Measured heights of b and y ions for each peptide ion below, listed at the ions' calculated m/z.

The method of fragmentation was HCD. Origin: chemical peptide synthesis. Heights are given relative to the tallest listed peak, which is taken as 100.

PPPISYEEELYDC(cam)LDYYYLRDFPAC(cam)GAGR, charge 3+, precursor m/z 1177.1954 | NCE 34
175.1190 16 y1+
195.1128 34 b2+
232.1404 5 y2+
292.1656 3 b3+
303.1775 4 y3+
360.1990 8 y4+
405.2496 17 b4+
492.2816 6 b5+
520.2296 4 y5+
610.3036 4 y11++
655.3450 3 b6+
688.3195 31 y7+
691.8353 3 y12++
773.3670 8 y13++
784.3876 5 b7+
835.3879 84 y8+
854.8987 100 y14++
912.4121 7 y15++
913.4302 9 b8+
950.4149 14 y9+
968.9542 5 y16++
1042.4728 6 b9+
1048.9695 49 y17++
1106.4829 12 y18++
1106.5160 12 y10+
1155.5569 7 b10+
1188.0146 19 y19++
1244.5566 14 y20++
1309.0780 11 y21++
1373.5992 19 y22++
1433.6471 5 b12+
1438.1205 11 y23++
1519.6522 10 y24++
1563.1682 21 y25++
1668.2367 9 y27++
1708.7900 8 y14+

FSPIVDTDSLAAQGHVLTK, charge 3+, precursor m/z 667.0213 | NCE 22
147.1128 4 y1+
235.1077 38 b2+
248.1605 5 y2+
361.2445 3 y3+
427.2481 3 y8++
445.2445 6 b4+
460.3130 2 y4+
462.7667 3 y9++
544.3130 4 b5+
620.3383 3 y12++
654.3933 7 y6+
659.3399 2 b6+
670.8621 8 y13++
728.3755 37 y14++
777.9097 66 y15++
782.4519 4 y7+
834.4518 17 y16++
853.4890 7 y8+
882.9781 100 y17++
924.5261 4 y9+
926.4942 8 y18++
926.9756 8 b18++

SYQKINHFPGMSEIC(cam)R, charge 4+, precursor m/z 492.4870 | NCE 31
175.1190 36 y1+
224.6205 4 y3++
251.1026 15 b2+
332.6578 6 y5++
335.1496 62 y2+
379.1612 5 b3+
436.2247 10 b7++
448.2337 100 y3+
475.2151 5 y8++
509.7589 17 b8++
558.2853 4 b9++
577.2762 41 y4+
586.7960 36 b10++
652.3162 19 b11++
664.3083 51 y5+
695.8323 6 b12++
760.3536 4 b13++
871.4421 11 b7+
1018.5105 16 b8+

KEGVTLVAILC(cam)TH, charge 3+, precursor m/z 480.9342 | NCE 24
156.0768 15 y1+
257.1244 12 y2+
258.1448 1 b2+
265.6232 12 y4++
314.6869 3 b6++
322.1653 21 y5++
357.6838 13 y6++
364.2211 23 b7++
399.7396 24 b8++
407.2180 8 y7++
414.2347 4 b4+
417.1551 44 y3+
456.2816 6 b9++
512.8237 1 b10++
515.2824 13 b5+
530.2391 100 y4+
628.3665 100 b6+
643.3232 52 y5+
714.3604 70 y6+
727.4349 50 b7+
798.4720 50 b8+
813.4287 7 y7+
911.5560 13 b9+

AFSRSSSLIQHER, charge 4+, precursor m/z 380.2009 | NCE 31
175.1190 31 y1+
219.1128 5 b2+
221.1139 14 y3++
285.1432 4 y4++
304.1616 18 y2+
341.6852 12 y5++
362.1747 2 b7++
433.8970 24 y11+++
441.2205 74 y3+
482.9198 12 y12+++
569.2791 100 y4+
650.3419 1 y11++
682.3631 36 y5+
795.4471 3 y6+

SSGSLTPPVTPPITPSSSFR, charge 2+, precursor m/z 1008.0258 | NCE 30
175.0713 1 b2+
175.1190 2 y1+
232.0928 1 b3+
319.1248 3 b4+
322.1874 1 y2+
432.2089 2 b5+
533.2566 7 b6+
544.7904 12 y10++
595.3142 1 y11++
630.3093 2 b7+
680.3362 8 y6+
693.3748 3 y13++
727.3621 1 b8+
741.9012 100 y14++
781.3839 5 y7+
792.4250 2 y15++
826.4305 3 b9+
927.4782 5 b10+
991.5208 4 y9+
1088.5735 45 y10+
1189.6212 13 y11+
1288.6896 2 y12+
1385.7423 9 y13+
1482.7952 39 y14+
1583.8428 3 y15+

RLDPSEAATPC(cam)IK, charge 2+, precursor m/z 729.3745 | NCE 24
147.1128 9 y1+
260.1969 6 y2+
385.2194 100 b3+
517.2803 38 y4+
618.3279 8 y5+
760.4022 8 y7+
840.4210 13 b8+
941.4687 42 b9+
1073.5295 77 y10+
1198.5521 14 b11+
1311.6361 11 b12+